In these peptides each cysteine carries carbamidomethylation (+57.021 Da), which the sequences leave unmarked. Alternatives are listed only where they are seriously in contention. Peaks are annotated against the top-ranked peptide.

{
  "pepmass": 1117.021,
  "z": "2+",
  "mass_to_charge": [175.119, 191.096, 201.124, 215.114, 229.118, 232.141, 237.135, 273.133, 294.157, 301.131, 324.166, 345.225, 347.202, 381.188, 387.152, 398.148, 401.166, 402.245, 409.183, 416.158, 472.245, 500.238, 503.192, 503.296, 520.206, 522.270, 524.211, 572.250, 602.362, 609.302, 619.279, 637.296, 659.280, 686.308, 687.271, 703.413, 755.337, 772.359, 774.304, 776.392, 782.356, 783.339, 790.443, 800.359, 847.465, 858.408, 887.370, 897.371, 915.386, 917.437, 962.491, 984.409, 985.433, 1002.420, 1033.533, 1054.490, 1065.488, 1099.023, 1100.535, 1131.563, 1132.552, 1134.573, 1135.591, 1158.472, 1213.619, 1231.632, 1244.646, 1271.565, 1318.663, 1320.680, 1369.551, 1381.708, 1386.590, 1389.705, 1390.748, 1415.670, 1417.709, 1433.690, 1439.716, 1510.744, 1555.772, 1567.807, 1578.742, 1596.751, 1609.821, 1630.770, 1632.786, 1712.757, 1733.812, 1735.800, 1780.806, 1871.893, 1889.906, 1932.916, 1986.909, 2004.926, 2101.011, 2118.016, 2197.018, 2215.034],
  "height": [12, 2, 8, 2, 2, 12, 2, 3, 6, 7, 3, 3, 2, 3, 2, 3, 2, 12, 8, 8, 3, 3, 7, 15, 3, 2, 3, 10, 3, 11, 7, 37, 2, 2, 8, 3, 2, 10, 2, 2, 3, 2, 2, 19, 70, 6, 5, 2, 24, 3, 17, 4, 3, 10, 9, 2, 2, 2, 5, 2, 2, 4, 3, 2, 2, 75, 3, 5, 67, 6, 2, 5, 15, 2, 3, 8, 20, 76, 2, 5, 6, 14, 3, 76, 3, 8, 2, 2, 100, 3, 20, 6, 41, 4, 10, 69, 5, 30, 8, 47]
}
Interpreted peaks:
* 175.119 = y1
* 201.124 = a2
* 215.114 = y2-NH3
* 229.118 = b2
* 232.141 = y2
* 237.135 = internal VH
* 273.133 = internal HY-CO
* 294.157 = internal GVH
* 301.131 = internal HY
* 345.225 = y3
* 401.166 = b4
* 402.245 = y4
* 409.183 = internal N(+0.98)GVH
* 416.158 = internal HYD
* 472.245 = a5
* 500.238 = b5
* 503.192 = internal HYDS
* 503.296 = y5
* 602.362 = y6
* 609.302 = a6
* 619.279 = b6-H2O
* 637.296 = b6
* 703.413 = y7
* 772.359 = a7
* 782.356 = b7-H2O
* 783.339 = b7-NH3
* 790.443 = y8
* 800.359 = b7
* 847.465 = y9
* 858.408 = y17-H2O 2+
* 897.371 = b8-H2O
* 915.386 = b8
* 962.491 = y10
* 984.409 = b9-H2O
* 1002.420 = b9
* 1033.533 = y11
* 1134.573 = y12
* 1213.619 = y13-H2O
* 1231.632 = y13
* 1271.565 = b12
* 1318.663 = y14
* 1369.551 = b13-NH3
* 1386.590 = b13
* 1415.670 = y15-H2O
* 1433.690 = y15
* 1578.742 = y16-H2O
* 1596.751 = y16
* 1712.757 = b17-H2O
* 1733.812 = y17
* 1871.893 = y19-H2O
* 1889.906 = y19
* 1986.909 = y20-H2O
* 2004.926 = y20
* 2101.011 = y21-NH3
* 2118.016 = y21
What it could be:
1) DIN(+0.98)GVHYDSPTADGSTVTGIGR (prob. 0.99)
PTMs: deamidation on N3
Formula: C93H145N27O37
Monoisotopic mass: 2232.0295 Da
Explained intensity: 80%
Protein match: Neutral metalloproteinase (SRIMR7_42470, A0ABY3ZET9)
Protein positions: 475-496
Organism: Streptomyces rimosus
Observed mass: 2232.027 Da

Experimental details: The sample was prepared from Streptomyces rimosus subsp. rimosus. Conditions of this sample: material: cells. Digestion of the proteins employed trypsin. The mass spectrometer was Q Exactive HF. Processing: isotope clusters collapsed and converted to charge 1; other peaks left as measured.